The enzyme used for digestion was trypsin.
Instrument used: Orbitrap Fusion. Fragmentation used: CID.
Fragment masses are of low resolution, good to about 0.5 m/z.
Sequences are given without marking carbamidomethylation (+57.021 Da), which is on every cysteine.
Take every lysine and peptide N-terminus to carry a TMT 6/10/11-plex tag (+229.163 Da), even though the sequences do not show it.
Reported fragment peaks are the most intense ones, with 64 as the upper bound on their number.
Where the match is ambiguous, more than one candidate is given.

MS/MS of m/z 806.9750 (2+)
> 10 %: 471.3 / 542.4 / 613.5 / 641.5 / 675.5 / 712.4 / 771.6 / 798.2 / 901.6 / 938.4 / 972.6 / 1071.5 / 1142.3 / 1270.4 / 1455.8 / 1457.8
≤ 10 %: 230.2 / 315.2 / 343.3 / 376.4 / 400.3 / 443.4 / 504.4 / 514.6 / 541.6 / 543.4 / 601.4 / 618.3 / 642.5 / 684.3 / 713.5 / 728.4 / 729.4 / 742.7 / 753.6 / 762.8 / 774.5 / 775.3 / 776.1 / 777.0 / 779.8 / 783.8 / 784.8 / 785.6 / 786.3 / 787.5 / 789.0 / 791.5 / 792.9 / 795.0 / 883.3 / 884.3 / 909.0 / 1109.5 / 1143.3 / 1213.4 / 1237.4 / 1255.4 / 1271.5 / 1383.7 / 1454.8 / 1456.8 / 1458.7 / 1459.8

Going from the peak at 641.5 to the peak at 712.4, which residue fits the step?
The gap comes to 70.9. The residue that fits is alanine (A), residue mass 71.0.

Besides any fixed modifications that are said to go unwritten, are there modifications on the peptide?
No modifications to list.

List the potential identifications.
LGAAVAPEGNQK
Estimated confidence: 0.99

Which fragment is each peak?
y6 at 901.6, y7 at 972.6, b6 at 712.4, b5 at 641.5, b4 at 542.4, y8 at 1071.5, y4 at 675.5, b3 at 471.3, precursor-H2O^2 at 798.2, a5 at 613.5, b6 isotope at 713.5, b2 at 400.3, b1 at 343.3, b7-H2O at 791.5, y1 at 376.4, a3 at 443.4, b5 isotope at 642.5, b4 isotope at 543.4, b10 at 1109.5, y2 at 504.4, a1 at 315.2, y3 at 618.3, y3-NH3 at 601.4

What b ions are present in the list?
b1, b2, b3, b4, b5, b6 and b10.